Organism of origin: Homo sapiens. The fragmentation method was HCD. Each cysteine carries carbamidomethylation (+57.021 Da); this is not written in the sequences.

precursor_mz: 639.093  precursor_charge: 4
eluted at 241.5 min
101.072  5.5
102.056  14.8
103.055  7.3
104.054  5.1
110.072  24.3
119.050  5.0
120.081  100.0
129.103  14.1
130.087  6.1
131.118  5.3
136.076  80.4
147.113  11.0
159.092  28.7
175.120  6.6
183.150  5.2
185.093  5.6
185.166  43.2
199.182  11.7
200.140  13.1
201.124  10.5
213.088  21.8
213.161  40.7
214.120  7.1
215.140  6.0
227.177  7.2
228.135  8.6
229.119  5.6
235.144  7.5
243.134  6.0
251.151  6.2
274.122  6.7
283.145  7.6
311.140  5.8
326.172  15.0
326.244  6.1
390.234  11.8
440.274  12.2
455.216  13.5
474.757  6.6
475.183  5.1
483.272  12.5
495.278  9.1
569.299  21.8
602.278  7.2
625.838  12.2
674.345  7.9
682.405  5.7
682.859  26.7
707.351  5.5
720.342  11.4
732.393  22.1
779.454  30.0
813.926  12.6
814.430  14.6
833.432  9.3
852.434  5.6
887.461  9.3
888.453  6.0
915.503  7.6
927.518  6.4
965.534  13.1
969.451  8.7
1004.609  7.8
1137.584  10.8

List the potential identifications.
VLLPDLEFYVNLGDWPLEHRK
Estimated probability: 0.99

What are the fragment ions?
102.056	immonium E
110.072	immonium H
120.081	immonium F
129.103	y1-H2O
130.087	y1-NH3
136.076	immonium Y
147.113	y1
159.092	immonium W
185.093	int(PD-CO)
185.166	a2
199.182	int(LL-CO)
200.140	int(NL-CO)
201.124	int(DL-CO)
213.088	int(PD)
213.161	b2
214.120	int(VN)
215.140	int(LE-CO)
227.177	int(LL)
228.135	int(NL)
229.119	int(DL)
243.134	int(LE)
283.145	int(FY-CO)
311.140	int(FY)
326.172	int(LPD)
326.244	b3
390.234	y6^2
440.274	y3
455.216	int(PDLE)
474.757	y7-NH3^2
483.272	y7^2
569.299	y9^2
625.838	y10^2
674.345	y11-NH3^2
682.405	y5
682.859	y11^2
732.393	y12^2
779.454	y6
813.926	y13^2
814.430	y13^2 isotope
887.461	y14^2
927.518	b8
965.534	y7
1137.584	y9